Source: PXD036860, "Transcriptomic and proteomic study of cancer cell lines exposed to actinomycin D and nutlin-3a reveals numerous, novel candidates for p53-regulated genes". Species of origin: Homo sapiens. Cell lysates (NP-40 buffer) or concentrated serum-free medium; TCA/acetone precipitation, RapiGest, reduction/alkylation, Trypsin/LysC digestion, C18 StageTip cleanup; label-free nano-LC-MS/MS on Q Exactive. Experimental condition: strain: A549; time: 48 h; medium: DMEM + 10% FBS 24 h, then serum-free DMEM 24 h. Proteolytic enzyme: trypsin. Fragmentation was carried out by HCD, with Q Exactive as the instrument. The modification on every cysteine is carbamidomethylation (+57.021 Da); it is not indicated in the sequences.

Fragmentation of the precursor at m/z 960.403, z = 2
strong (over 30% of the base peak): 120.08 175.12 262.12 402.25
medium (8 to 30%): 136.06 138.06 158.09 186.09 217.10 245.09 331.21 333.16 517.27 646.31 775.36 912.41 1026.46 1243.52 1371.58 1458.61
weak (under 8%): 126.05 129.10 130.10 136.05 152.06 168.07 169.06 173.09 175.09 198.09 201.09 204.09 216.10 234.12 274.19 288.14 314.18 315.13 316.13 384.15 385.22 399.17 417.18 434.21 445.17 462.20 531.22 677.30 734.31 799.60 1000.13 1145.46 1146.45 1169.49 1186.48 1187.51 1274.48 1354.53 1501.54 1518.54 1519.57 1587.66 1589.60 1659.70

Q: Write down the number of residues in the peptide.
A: The peptide has 17 residues.

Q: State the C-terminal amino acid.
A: Arginine (R).

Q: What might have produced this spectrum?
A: FNAESQGCNHEEDAGVR, probability 99%

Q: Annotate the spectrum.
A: 120.08 F immonium; 158.09 y1-NH3; 173.09 int(AE-CO); 175.12 y1; 186.09 int(NA); 198.09 int(SQ-H2O); 201.09 int(AE); 216.10 int(SQ); 234.12 a2; 245.09 b2-NH3; 262.12 b2; 274.19 y2; 314.18 y3-NH3; 315.13 int(NAE); 316.13 b3-NH3; 331.21 y3; 333.16 b3; 385.22 y4-NH3; 402.25 y4; 434.21 a4; 445.17 b4-NH3; 462.20 b4; 517.27 y5; 531.22 b5-H2O; 646.31 y6; 677.30 b6; 734.31 b7; 775.36 y7; 912.41 y8; 1026.46 y9; 1145.46 b10; 1186.48 y10; 1243.52 y11; 1274.48 b11; 1354.53 y12-NH3; 1371.58 y12; 1458.61 y13; 1501.54 b13-NH3; 1518.54 b13; 1587.66 y14; 1589.60 b14

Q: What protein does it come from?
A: Lysyl oxidase homolog 2 (LOXL2, Q9Y4K0), residues 407 to 423.

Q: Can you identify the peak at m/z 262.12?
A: m/z 262.12 is b2: the first 2 residues (FN), charge 1+.

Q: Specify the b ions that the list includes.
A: b2, b3, b4, b6, b7, b10, b11, b13 and b14.